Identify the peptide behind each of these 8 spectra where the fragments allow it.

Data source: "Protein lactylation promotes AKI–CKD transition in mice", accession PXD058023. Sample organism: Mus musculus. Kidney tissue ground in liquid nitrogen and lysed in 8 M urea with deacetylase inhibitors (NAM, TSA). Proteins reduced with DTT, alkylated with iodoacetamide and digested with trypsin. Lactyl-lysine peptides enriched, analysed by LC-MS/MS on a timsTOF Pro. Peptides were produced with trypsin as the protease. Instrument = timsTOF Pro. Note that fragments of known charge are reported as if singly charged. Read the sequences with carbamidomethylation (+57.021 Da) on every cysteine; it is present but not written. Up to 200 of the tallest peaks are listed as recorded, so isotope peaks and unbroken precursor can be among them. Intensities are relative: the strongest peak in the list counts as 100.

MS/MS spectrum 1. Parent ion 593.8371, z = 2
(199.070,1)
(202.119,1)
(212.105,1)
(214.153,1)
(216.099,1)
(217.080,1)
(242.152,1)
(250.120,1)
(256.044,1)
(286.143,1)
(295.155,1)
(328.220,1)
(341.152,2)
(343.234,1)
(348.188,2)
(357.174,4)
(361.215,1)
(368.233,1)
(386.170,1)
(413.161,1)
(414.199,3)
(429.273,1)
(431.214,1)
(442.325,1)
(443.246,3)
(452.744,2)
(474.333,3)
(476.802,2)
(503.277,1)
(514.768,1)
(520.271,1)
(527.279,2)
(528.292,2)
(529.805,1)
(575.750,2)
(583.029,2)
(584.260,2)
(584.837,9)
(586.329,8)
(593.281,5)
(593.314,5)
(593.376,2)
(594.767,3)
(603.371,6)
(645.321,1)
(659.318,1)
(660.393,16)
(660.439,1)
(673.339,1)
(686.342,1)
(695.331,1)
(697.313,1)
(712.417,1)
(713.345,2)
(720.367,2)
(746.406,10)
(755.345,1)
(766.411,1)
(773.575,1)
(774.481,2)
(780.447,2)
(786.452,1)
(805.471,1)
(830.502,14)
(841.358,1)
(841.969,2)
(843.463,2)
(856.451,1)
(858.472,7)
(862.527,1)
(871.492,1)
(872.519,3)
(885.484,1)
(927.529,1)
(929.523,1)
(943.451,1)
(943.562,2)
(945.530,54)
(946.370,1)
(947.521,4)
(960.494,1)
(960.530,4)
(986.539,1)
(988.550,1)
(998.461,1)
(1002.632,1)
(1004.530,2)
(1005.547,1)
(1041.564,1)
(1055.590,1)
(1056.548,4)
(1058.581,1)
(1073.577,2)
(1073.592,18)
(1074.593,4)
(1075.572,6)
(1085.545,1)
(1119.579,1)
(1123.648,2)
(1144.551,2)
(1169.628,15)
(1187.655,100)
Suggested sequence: IQDGLGELK(+86.04)K, medium / IQDGLGELKK(+86.04), very low
Localization is not certain.
Interpreted peaks for the leading candidate: 945.530 -> y8; 660.393 -> y5; 830.502 -> y7; 584.837 -> precursor-18^2+; 603.371 -> y4; 1056.548 -> y9-17; 357.174 -> b3; 474.333 -> y3; 414.199 -> b4; 528.292 -> y9-18^2+; 713.345 -> b7; 527.279 -> b5; 1073.577 -> y9; 214.153 -> a2; 695.331 -> b7-18; 927.529 -> y8-18; 1055.590 -> y9-18; 242.152 -> b2; 343.234 -> y2-18

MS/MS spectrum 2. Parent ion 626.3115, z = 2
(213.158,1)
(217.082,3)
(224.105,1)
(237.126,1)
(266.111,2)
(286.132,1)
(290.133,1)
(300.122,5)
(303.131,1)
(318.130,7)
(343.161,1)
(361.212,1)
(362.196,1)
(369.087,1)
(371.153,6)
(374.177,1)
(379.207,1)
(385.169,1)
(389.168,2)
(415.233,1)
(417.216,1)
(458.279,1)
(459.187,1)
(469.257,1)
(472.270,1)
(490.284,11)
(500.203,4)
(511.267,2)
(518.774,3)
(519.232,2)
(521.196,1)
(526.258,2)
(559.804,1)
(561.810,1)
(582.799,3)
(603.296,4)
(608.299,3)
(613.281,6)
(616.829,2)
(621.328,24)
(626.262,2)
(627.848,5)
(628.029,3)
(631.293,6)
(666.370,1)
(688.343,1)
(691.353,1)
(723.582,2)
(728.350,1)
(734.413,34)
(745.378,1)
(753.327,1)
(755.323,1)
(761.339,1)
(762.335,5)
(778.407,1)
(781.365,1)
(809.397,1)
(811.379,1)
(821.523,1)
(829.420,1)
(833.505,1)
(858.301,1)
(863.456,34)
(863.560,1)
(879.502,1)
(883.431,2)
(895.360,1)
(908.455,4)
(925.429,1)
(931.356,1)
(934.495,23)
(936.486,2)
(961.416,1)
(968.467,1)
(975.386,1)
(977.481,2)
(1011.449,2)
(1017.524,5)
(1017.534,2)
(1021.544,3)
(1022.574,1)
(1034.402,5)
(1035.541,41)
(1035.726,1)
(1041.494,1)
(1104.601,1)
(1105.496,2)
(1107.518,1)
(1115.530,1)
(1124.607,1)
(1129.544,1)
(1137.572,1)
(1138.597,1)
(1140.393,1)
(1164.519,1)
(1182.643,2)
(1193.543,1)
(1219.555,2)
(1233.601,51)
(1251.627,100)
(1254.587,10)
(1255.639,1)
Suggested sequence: SETAELMK(+86.04)EK, fairly high
Mods: hydroxyisobutyrylation on K8
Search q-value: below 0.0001
Interpreted peaks: 1035.541 -> y8; 863.456 -> y6; 734.413 -> y5; 621.328 -> y4; 934.495 -> y7; 490.284 -> y3; 318.130 -> b3; 371.153 -> b4-18; 631.293 -> b6; 613.281 -> b6-18; 300.122 -> b3-18; 762.335 -> b7; 1017.524 -> y8-18; 603.296 -> a6; 500.203 -> b5-18; 217.082 -> b2; 582.799 -> y9^2+; 389.168 -> b4; 290.133 -> a3; 374.177 -> internal ELM

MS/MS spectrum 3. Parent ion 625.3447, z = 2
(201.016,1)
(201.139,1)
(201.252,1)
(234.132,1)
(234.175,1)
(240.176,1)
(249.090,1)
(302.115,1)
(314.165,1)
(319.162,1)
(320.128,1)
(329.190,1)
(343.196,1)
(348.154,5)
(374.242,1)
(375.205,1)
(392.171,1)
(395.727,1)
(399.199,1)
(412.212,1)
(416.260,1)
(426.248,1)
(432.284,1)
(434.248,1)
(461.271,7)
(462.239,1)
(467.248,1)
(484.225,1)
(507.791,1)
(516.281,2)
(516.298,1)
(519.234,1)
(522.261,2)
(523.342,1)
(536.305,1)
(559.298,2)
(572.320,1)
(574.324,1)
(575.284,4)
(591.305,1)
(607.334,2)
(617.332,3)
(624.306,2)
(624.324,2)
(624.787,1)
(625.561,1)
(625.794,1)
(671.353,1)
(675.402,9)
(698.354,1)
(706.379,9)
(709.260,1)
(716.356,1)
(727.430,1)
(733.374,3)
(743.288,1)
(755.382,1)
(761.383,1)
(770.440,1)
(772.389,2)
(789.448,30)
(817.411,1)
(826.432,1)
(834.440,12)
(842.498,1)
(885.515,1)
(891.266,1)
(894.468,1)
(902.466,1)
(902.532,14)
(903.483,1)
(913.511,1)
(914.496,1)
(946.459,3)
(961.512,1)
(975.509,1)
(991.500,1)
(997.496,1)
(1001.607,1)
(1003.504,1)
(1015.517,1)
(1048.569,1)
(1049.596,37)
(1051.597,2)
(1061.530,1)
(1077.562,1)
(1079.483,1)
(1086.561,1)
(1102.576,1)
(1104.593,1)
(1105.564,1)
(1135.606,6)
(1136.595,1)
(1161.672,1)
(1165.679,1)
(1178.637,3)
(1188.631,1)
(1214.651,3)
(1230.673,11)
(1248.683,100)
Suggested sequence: AEFLNK(+86.04)SVQK, fairly high
Mods: hydroxyisobutyrylation on K6
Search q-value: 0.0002
Interpreted peaks: 1049.596 -> y8; 789.448 -> y6; 902.532 -> y7; 675.402 -> y5; 461.271 -> y4; 348.154 -> b3; 575.284 -> b5; 1178.637 -> y9; 772.389 -> b6-17; 375.205 -> internal FLN; 516.298 -> y8-18^2+; 975.509 -> b8; 885.515 -> y7-17; 374.242 -> y3

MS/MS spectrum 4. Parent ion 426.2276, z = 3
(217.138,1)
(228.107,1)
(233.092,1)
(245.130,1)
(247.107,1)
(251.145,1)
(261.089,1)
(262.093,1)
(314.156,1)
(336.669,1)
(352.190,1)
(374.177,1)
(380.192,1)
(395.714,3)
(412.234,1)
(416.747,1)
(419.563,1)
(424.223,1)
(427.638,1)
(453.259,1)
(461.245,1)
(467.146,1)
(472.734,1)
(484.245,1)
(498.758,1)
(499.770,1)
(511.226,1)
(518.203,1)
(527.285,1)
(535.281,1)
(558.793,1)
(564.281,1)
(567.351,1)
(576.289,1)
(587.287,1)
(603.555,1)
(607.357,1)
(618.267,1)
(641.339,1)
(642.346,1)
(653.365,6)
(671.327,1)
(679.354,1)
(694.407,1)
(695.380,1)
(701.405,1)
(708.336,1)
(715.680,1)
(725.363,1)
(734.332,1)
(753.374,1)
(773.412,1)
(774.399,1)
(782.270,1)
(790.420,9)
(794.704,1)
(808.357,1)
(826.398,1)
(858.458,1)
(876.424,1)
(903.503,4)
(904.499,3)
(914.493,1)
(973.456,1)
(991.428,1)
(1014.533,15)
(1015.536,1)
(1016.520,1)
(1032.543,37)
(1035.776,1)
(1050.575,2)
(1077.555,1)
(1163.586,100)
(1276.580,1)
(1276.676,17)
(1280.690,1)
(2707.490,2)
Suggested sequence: IMELHK(+86.04)TYR, fairly high
Mods: hydroxyisobutyrylation on K6
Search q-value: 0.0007
Interpreted peaks: 1163.586 -> y8; 1032.543 -> y7; 1276.676 -> precursor; 1014.533 -> y7-18; 790.420 -> y5; 653.365 -> y4; 903.503 -> y6; 395.714 -> y5^2+; 904.499 -> y6 iso1; 461.245 -> b7-18^2+; 245.130 -> b2; 217.138 -> a2; 380.192 -> internal ELH; 261.089 -> internal ME; 1015.536 -> y7-18 iso1; 374.177 -> b3

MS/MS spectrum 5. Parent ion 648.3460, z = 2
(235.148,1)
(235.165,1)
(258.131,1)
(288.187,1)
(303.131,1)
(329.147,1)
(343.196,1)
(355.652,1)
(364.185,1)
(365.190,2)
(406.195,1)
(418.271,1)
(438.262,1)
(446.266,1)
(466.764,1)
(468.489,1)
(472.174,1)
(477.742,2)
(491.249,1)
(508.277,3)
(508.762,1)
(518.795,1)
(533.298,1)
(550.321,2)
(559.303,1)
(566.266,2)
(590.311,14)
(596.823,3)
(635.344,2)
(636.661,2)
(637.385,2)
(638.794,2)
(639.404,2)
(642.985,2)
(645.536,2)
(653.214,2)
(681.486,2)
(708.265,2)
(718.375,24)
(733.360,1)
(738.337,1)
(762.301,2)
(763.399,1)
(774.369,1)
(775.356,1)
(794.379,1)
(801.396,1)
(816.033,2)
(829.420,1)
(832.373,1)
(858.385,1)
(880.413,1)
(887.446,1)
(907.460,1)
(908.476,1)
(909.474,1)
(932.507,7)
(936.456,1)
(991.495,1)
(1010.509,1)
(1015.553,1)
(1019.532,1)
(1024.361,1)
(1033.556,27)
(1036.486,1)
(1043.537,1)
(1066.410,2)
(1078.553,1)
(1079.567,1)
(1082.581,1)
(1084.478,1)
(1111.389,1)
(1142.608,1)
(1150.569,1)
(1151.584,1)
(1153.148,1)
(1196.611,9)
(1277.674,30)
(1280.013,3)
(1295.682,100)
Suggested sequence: VYTK(+86.04)GAGSGELK, fairly high
Mods: hydroxyisobutyrylation on K4
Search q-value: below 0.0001
Interpreted peaks: 1295.682 -> precursor; 1033.556 -> y10; 718.375 -> y8; 590.311 -> y6; 1196.611 -> y11; 932.507 -> y9; 508.277 -> y10-18^2+; 635.344 -> b5; 364.185 -> b3; 508.762 -> y10-17^2+; 533.298 -> y5; 446.266 -> y4; 1036.486 -> b10; 1015.553 -> y10-18; 235.148 -> a2; 763.399 -> b7; 466.764 -> y9^2+; 343.196 -> internal K(+86.04)GA; 907.460 -> b9

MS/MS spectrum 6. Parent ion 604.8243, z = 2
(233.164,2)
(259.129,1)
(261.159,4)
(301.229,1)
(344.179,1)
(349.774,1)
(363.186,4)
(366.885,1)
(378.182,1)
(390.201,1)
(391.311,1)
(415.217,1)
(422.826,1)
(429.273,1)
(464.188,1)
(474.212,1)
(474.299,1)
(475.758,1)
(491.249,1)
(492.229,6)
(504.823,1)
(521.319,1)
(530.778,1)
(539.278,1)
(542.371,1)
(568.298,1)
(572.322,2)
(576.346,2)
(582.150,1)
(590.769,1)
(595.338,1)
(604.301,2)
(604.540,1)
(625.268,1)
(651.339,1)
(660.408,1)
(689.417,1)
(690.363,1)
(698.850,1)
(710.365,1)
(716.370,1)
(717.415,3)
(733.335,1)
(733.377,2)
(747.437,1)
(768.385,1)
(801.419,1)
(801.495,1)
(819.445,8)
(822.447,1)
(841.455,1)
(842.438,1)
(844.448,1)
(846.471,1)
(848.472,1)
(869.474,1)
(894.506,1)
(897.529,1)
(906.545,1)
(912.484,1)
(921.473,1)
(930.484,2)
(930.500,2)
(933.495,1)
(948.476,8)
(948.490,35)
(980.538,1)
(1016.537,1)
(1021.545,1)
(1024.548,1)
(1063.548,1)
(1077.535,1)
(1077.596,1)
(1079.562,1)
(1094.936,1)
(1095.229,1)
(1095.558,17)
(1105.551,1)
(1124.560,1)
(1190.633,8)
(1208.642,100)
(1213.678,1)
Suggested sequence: LFEK(+86.04)LESEK, fairly high
Mods: hydroxyisobutyrylation on K4
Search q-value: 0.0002
Interpreted peaks: 1208.642 -> precursor; 948.490 -> y7; 1095.558 -> y8; 819.445 -> y6; 492.229 -> y4; 261.159 -> b2; 363.186 -> y3; 717.415 -> b5; 233.164 -> a2; 930.484 -> y7-18; 933.495 -> b7; 846.471 -> b6; 539.278 -> y8-18^2+; 390.201 -> b3; 474.212 -> y4-18; 259.129 -> y2-17; 491.249 -> internal FEK(+86.04); 415.217 -> b6-17^2+; 1077.535 -> y8-18

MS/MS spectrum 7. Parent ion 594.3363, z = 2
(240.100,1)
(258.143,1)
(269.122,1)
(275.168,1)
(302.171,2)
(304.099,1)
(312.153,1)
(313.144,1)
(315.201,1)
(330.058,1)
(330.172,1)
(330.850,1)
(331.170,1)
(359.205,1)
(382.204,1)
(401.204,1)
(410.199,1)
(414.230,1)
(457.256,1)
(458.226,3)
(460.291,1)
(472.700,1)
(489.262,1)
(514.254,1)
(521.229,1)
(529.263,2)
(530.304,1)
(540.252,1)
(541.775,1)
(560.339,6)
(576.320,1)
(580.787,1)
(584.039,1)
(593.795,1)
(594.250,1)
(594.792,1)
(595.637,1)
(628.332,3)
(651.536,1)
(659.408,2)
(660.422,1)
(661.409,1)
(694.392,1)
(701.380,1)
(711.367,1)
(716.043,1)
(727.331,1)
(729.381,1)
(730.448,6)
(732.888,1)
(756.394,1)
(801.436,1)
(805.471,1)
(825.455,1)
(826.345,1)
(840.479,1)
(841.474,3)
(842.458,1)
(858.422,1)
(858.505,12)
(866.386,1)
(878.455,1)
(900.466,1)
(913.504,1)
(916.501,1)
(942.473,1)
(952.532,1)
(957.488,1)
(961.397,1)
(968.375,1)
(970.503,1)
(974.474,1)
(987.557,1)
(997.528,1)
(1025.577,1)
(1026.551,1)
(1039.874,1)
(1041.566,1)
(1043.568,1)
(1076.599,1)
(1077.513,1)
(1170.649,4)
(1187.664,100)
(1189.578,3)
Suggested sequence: K(+72.02)EQAVTLAQK, fairly high
Mods: lactylation on K1
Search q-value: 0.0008
Interpreted peaks: 1187.664 -> precursor; 858.505 -> y8; 730.448 -> y7; 560.339 -> y5; 628.332 -> b5; 458.226 -> b3; 841.474 -> y8-17; 659.408 -> y6; 529.263 -> b4; 302.171 -> a2; 842.458 -> b7; 729.381 -> b6; 987.557 -> y9; 258.143 -> y2-17; 913.504 -> b8; 457.256 -> b8^2+; 1041.566 -> b9; 275.168 -> y2; 711.367 -> b6-18; 701.380 -> a6; 312.153 -> b2-18; 313.144 -> b2-17

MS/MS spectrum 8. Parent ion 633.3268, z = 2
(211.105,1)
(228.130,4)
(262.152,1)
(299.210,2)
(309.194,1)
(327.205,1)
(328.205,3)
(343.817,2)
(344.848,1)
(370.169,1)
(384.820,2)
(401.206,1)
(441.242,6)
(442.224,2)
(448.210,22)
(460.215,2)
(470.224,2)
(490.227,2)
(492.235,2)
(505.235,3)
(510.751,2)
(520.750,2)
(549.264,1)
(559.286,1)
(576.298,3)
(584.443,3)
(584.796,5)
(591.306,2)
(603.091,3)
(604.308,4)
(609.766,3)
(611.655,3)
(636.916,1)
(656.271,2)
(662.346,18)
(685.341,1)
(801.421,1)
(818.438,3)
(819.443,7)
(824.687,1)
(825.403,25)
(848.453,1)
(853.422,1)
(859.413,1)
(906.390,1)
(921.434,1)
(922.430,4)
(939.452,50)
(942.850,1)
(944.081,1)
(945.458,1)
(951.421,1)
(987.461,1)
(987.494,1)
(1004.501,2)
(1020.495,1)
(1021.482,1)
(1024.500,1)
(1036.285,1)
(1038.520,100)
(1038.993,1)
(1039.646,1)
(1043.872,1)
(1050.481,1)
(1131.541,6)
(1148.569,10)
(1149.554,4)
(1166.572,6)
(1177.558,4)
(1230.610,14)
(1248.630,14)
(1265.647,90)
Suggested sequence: VQVNYK(+86.04)GESR, fairly high
Mods: hydroxyisobutyrylation on K6
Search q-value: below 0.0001
Interpreted peaks: 1038.520 -> y8; 1265.647 -> precursor; 939.452 -> y7; 825.403 -> y6; 448.210 -> y4; 662.346 -> y5; 1148.569 -> y9-18; 1166.572 -> y9; 441.242 -> b4; 604.308 -> b5; 922.430 -> y7-17; 228.130 -> b2; 1149.554 -> y9-17; 505.235 -> internal QVNY; 818.438 -> b6; 1004.501 -> b8; 299.210 -> a3; 470.224 -> y7^2+; 510.751 -> y8-18^2+; 211.105 -> b2-17; 401.206 -> b6-17^2+; 1021.482 -> y8-17; 549.264 -> internal NYK(+86.04)G; 987.461 -> b8-17; 921.434 -> y7-18; 309.194 -> b3-18; 801.421 -> b6-17; 262.152 -> y2; 1020.495 -> y8-18; 327.205 -> b3